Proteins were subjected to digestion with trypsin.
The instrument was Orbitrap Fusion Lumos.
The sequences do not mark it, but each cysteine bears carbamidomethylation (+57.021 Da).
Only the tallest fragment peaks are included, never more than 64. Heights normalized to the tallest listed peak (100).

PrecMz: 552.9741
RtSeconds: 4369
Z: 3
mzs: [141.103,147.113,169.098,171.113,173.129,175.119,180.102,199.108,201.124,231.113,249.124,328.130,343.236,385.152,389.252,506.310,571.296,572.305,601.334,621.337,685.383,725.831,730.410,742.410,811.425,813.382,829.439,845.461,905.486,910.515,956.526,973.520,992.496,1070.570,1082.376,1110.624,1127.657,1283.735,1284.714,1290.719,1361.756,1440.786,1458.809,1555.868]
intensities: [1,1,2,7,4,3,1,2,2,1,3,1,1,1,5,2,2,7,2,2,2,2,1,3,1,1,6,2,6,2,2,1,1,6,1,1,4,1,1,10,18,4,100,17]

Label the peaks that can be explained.
141.103: int PA-CO; 169.098: int PA; 171.113: a2; 173.129: int SL-CO; 175.119: y1; 199.108: b2; 201.124: int SL; 389.252: y3; 601.334: y5; 910.515: y8-NH3; 1110.624: y10-NH3; 1127.657: y10; 1290.719: y11; 1361.756: y12; 1458.809: y13; 1555.868: y14

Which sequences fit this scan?
  TPPAYSLGIRPDLTR 99%

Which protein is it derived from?
Outer dense fiber protein 3 (g.15499, A0A1B6GHM7, Cuerna arida), residues 31 to 45.

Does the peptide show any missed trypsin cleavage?
It has none.

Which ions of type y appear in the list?
y1, y3, y5, y10, y11, y12, y13 and y14.

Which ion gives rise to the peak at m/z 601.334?
The peak at m/z 601.334 is y5: the last 5 residues (PDLTR), charge 1+.